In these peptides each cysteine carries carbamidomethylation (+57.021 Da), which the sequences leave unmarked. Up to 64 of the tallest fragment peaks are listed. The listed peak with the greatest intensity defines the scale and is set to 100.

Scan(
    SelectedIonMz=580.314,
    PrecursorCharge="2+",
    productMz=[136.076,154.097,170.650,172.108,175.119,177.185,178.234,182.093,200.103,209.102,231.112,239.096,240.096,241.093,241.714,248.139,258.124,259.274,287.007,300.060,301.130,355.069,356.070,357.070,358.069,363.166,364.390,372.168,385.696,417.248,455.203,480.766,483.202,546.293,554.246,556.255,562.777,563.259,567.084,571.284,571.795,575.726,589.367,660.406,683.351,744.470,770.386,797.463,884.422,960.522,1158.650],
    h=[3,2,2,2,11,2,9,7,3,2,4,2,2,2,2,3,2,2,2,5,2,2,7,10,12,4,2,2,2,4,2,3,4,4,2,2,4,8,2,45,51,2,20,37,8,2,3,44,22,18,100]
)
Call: QAYHATTVIR
Chance of being right: 99%
Modifications: none | Elemental formula: C51H82N16O15 | Theoretical neutral mass: 1158.6146 Da | Explained intensity: 43% | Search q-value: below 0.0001 | Order not fixed by the main ion series: Q1-A2, T6-I9
Peak assignments:
- y1+, 175.12
- y5+, 589.37
- y6+, 660.41
- y7+, 797.46
- y8+, 960.52
- y8++, 480.77
- b2+, 200.10
- b3+, 363.17
- b2-H2O+, 182.09
- b4-NH3+, 483.20
- a2+, 172.11
- precursor-NH3++, 571.80
- internal-HA, 209.10
- internal-YH, 301.13
- internal-AYH, 372.17
- imm(Y), 136.08

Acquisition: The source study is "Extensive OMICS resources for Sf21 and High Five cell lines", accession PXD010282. Species in the dataset: Spodoptera frugiperda and Trichoplusia ni. Experimental condition: strain: High Five; material: cells; extract: tryptic peptides, high pH reversed-phase prefractionated; method: MaxQuant Andromeda peak list, HCD FTMS. Protease for the digest: trypsin. Charge deconvolution was applied to those fragments whose charge was readable.